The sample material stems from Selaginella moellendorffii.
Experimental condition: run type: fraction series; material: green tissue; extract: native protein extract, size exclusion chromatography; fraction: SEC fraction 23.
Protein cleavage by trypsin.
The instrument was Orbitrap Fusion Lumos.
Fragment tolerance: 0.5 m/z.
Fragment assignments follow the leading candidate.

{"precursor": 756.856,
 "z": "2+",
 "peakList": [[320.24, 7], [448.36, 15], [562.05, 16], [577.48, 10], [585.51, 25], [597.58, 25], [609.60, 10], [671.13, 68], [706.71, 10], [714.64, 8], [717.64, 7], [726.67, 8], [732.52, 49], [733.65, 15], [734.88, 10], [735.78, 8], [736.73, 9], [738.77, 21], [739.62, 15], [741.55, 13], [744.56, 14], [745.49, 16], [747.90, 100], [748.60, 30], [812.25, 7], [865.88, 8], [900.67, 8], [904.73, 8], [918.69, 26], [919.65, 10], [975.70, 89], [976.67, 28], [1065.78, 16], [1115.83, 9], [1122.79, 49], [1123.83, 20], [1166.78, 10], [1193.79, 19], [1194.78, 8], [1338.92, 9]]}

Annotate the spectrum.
{"320.24": "b(3)", "448.36": "y(4)", "562.05": "y(9)^2", "577.48": "b(6)-H2O", "585.51": "y(5)", "597.58": "y(10)^2", "671.13": "y(11)^2", "706.71": "y(12)^2", "714.64": "y(6)-H2O", "732.52": "y(6)", "733.65": "y(6) isotope", "747.90": "parent-H2O^2", "918.69": "y(7)", "919.65": "y(7) isotope", "975.70": "y(8)", "976.67": "y(8) isotope", "1065.78": "b(9)", "1122.79": "y(9)", "1123.83": "y(9) isotope", "1166.78": "b(10)", "1193.79": "y(10)", "1194.78": "y(10) isotope", "1338.92": "b(12)"}

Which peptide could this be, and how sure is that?
TAFAFGWFHTGDR - secure, 99%

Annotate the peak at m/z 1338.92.
m/z 1338.92: b(12), the first 12 residues (TAFAFGWFHTGD), charge 1+.